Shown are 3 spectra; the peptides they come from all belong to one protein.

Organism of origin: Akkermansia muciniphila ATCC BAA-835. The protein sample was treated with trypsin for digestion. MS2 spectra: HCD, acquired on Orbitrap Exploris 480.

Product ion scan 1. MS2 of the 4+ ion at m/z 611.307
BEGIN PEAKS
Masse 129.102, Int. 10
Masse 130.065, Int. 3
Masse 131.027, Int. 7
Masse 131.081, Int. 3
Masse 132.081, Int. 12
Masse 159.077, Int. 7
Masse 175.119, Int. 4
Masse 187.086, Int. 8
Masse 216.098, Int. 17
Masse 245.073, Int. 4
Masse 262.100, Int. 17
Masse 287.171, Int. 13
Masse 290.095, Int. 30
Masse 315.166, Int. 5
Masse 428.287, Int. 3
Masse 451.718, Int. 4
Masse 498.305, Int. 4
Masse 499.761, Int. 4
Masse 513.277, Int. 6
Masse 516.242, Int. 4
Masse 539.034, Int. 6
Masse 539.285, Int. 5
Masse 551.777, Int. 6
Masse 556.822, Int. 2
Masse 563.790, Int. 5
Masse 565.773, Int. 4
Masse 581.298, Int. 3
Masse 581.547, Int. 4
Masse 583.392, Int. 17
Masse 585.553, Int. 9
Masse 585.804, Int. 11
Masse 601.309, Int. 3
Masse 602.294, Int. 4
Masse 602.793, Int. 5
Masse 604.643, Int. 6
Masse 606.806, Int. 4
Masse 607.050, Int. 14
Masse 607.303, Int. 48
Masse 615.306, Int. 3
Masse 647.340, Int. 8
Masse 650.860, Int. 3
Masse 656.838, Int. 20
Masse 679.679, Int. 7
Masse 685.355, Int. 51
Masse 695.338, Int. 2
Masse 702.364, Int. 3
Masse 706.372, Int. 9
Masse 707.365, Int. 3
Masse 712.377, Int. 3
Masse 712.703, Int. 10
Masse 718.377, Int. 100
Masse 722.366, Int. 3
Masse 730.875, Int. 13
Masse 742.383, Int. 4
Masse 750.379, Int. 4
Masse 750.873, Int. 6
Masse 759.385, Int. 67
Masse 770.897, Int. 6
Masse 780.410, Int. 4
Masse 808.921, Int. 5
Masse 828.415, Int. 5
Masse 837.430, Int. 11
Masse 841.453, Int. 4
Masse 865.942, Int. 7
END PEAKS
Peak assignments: 175.119 y1, 513.277 y5, 499.761 y9²⁺, 563.790 y10²⁺, 607.303 y11²⁺, 656.838 y12²⁺, 706.372 y13²⁺, 770.897 y14²⁺, 828.415 y15²⁺, 604.643 y16³⁺, 647.340 y17³⁺, 685.355 y18³⁺, 718.377 y19³⁺, 539.034 y19⁴⁺, 780.410 y20³⁺, 585.553 y20⁴⁺, 290.095 b2, 451.718 b7²⁺, 516.242 b8²⁺, 565.773 b9²⁺, 615.306 b10²⁺, 262.100 a2, 606.806 parent-H2O⁴⁺, 607.050 parent-NH3⁴⁺, 216.098 internal SQ, 315.166 internal VSQ, 539.285 y19⁴⁺ M+1, 585.804 y20⁴⁺ M+1
Interpretation: CWVNKRDEVVSQQNSRPSGPR (prob. 0.99)

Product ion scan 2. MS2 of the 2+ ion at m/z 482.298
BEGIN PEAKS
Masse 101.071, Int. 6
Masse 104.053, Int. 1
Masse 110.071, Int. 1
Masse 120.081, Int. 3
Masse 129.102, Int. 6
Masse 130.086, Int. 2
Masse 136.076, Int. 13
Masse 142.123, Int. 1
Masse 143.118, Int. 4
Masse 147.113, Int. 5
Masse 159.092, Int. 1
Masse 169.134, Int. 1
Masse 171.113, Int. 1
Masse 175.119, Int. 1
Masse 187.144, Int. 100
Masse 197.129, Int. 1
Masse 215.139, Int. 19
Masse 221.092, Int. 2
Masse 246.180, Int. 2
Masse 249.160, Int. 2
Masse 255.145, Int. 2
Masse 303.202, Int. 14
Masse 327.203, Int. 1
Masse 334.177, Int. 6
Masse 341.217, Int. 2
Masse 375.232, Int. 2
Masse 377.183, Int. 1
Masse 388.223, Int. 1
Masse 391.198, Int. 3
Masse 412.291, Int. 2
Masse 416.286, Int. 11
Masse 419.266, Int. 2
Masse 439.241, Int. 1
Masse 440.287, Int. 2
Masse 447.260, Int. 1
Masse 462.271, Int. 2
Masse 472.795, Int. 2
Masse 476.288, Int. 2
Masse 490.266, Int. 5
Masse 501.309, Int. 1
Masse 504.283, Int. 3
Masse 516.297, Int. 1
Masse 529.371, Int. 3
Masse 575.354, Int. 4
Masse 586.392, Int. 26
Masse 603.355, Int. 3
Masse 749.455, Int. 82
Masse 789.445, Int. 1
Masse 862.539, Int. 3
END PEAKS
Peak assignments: 147.113 y1, 246.180 y2, 303.202 y3, 416.286 y4, 529.371 y5, 586.392 y6, 749.455 y7, 375.232 y7²⁺, 862.539 y8, 215.139 b2, 129.102 y1-H2O, 130.086 y1-NH3, 197.129 b2-H2O, 187.144 a2, 143.118 internal GI-CO, 171.113 internal GI, 221.092 internal YG, 334.177 internal LYG, 341.217 internal GIIG, 447.260 internal LYGI, 136.076 imm. Y
Interpretation: TLYGIIGVK (prob. 0.99)

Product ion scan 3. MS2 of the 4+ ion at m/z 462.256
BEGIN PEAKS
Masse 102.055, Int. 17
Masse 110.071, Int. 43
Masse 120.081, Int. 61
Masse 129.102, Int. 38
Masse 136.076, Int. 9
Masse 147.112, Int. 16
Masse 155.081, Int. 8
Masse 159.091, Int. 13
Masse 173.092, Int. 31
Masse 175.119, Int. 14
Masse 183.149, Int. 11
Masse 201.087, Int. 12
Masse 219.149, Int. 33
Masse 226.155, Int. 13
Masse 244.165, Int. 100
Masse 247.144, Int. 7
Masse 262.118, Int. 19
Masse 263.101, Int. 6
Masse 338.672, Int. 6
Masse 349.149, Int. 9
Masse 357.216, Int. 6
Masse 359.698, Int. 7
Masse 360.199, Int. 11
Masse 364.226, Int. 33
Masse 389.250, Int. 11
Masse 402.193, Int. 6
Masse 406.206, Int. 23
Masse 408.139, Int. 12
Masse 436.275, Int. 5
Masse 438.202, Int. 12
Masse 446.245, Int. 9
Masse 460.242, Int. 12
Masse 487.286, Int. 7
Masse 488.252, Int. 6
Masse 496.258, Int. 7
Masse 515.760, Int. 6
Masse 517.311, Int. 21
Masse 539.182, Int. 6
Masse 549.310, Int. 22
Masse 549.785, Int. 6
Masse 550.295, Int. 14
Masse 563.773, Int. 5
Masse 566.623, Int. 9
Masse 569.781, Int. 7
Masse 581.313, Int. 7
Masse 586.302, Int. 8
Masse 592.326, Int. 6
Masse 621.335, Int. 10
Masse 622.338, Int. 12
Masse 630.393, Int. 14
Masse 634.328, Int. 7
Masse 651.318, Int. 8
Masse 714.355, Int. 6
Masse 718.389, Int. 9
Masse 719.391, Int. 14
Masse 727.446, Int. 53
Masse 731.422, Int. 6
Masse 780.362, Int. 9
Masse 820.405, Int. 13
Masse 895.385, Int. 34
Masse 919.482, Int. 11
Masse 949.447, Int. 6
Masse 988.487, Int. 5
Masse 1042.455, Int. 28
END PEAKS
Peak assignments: 175.119 y1, 389.250 y3, 517.311 y4, 630.393 y5, 727.446 y6, 364.226 y6²⁺, 487.286 y12³⁺, 549.310 y13³⁺, 592.326 y14³⁺, 201.087 b2, 406.206 b10³⁺, 173.092 a2, 102.055 imm. E, 136.076 imm. Y, 159.091 imm. W
Interpretation: AEWYREGKVPLQTLR (prob. 0.99)

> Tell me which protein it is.
Small ribosomal subunit protein uS3 (rpsC, B2UMT3).

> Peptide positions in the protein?
AEWYREGKVPLQTLR (167-181), TLYGIIGVK (193-201), CWVNKRDEVVSQQNSRPSGPR (202-222).

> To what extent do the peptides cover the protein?
Coverage 20% (45/229 residues).